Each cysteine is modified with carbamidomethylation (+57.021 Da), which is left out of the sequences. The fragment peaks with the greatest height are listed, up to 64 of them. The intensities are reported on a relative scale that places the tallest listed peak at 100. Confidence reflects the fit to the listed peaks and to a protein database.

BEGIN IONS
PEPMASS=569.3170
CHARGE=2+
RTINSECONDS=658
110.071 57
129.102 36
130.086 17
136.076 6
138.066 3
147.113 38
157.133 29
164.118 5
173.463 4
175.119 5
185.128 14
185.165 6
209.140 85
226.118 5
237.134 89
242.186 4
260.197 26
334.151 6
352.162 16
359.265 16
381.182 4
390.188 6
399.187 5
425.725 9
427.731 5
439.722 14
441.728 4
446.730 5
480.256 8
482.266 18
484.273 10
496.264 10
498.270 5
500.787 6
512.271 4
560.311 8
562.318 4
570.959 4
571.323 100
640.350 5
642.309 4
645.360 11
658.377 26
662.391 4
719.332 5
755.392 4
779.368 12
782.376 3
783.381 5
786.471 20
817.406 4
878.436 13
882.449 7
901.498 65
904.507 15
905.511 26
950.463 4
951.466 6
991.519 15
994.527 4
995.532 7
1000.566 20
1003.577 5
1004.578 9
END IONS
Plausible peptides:
- HVDKPSDVLK | 0.99
Modified residues: none
Elemental formula: C50H84N14O16
Monoisotopic mass: 1136.6190 Da
Precursor mass error: +0.4 ppm
Cleavages seen: 7 of 9
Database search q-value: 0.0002
Measured neutral mass: 1136.619 Da
Order not shown by the fragments: P5-D7
Identified fragments: y1 +K 147.113; y2 +L 260.197; y3 +V 359.265; y6 +PSD 658.377; y7 +K 786.471; y8 +D 901.498; y9 +V 1000.566; y9++ 500.787; b2 +HV 237.134; b3 +D 352.162; b4 +K 480.256; b7 +PSD 779.368; b7++ 390.188; b8 +V 878.436; b8++ 439.722; b9 +L 991.519; b9++ 496.264; y1-H2O 129.102; y1-NH3 130.086; y2-H2O 242.186; b3-H2O 334.151; b7-H2O++ 381.182; a2 209.140; parent-H2O++ 560.311; internal PSDV 399.187; internal PSDVL 512.271; Imm-H 110.071

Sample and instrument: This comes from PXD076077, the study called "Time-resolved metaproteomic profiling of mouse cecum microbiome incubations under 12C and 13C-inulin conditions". Protein cleavage by trypsin. Fragment spectra were generated by HCD and measured on Orbitrap Fusion.